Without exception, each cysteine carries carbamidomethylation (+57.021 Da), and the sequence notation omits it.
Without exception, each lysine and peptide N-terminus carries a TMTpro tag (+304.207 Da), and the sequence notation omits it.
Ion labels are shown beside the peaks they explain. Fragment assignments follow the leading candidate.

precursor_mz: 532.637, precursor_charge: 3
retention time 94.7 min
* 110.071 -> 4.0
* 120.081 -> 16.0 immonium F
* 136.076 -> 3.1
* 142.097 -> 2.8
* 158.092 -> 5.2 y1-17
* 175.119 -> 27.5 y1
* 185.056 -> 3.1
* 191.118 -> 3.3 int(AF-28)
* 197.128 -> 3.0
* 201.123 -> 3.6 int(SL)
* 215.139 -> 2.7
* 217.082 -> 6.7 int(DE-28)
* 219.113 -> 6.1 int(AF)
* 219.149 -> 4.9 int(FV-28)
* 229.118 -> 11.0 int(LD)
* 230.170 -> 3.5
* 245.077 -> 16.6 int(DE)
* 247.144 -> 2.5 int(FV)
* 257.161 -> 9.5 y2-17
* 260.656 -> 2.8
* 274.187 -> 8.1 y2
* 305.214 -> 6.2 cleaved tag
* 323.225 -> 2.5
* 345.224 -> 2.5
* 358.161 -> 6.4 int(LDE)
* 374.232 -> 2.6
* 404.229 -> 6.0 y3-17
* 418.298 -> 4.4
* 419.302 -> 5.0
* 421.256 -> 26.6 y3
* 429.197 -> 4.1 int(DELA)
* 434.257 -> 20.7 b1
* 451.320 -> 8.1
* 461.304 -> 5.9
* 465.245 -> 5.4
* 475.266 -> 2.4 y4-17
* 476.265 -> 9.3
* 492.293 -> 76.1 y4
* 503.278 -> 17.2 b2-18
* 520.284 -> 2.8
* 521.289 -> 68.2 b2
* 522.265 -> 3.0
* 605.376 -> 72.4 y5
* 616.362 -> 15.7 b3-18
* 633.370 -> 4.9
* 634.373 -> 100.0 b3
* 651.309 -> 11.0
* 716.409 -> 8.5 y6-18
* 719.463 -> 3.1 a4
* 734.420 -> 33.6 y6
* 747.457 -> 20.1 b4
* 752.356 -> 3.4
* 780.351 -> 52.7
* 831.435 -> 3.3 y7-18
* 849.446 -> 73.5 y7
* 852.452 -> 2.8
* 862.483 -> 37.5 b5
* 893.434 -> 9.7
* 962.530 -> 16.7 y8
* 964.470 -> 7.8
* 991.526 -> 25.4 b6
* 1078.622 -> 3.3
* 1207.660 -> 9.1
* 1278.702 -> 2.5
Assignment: ESLLDELAFVR (confident, 99%)
Modified residues: only the fixed ones | Calculated monoisotopic mass: 1594.8891 Da | Intensity explained: 81% | Bonds covered: 10 of 10 | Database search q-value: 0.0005 | Protein match: Alpha-internexin (Ina, P23565) | Protein's organism: Rattus norvegicus | Observed mass: 1594.889 Da

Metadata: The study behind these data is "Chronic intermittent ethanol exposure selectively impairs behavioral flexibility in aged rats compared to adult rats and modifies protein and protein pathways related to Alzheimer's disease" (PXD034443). The origin of the sample is Rattus norvegicus. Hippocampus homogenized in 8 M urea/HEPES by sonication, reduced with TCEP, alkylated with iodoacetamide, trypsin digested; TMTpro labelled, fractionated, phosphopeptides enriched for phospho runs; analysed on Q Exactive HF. Sample details: material: hippocampus; time: young adult (8 weeks old at start); tmt mix: ethanol gavage and water gavage rats; fraction: 24. Digested with trypsin. Spectra from Q Exactive HF.